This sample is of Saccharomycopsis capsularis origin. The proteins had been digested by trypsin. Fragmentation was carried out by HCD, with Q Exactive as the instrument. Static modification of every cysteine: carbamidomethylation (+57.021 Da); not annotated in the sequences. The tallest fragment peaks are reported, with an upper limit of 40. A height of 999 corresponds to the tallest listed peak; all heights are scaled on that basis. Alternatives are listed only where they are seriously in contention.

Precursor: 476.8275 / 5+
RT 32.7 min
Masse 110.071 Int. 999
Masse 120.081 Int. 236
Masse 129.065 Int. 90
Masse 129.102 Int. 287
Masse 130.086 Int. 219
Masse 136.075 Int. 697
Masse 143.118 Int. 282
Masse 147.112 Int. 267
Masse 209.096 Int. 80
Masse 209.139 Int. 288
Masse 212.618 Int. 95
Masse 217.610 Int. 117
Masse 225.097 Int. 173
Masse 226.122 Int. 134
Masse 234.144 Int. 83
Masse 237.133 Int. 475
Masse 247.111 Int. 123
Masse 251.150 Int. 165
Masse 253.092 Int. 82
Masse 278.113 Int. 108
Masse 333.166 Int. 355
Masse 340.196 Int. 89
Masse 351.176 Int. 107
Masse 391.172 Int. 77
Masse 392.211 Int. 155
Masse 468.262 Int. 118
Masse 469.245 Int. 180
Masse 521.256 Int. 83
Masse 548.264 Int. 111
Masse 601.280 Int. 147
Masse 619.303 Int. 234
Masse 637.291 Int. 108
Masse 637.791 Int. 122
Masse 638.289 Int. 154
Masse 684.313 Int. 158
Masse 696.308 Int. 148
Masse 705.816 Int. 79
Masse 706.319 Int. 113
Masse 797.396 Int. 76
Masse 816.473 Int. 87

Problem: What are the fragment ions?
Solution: 147.11 (y1); 234.14 (y2); 392.21 (y4); 521.26 (y5); 684.31 (y6); 797.40 (y7); 637.29 (y11++); 705.82 (y12++); 237.13 (b2); 351.18 (b3); 129.10 (y1-H2O); 130.09 (y1-NH3); 333.17 (b3-H2O); 217.61 (b4-H2O++); 619.30 (b6-H2O); 209.14 (a2); 225.10 (internal HS); 251.15 (internal LH); 253.09 (internal HD); 278.11 (internal GGY); 110.07 (Imm-H); 136.08 (Imm-Y); 637.79 (y11++ 13C); 638.29 (y11++ 13C2); 706.32 (y12++ 13C)

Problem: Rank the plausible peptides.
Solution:
  HVNTQGGYLHSHDHLYETGSK | 0.99

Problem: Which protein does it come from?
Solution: Dolichyl-phosphate-mannose--protein mannosyltransferase (DASC09_027230, A0AAV5QMK5, Saccharomycopsis crataegensis), residues 354 to 374.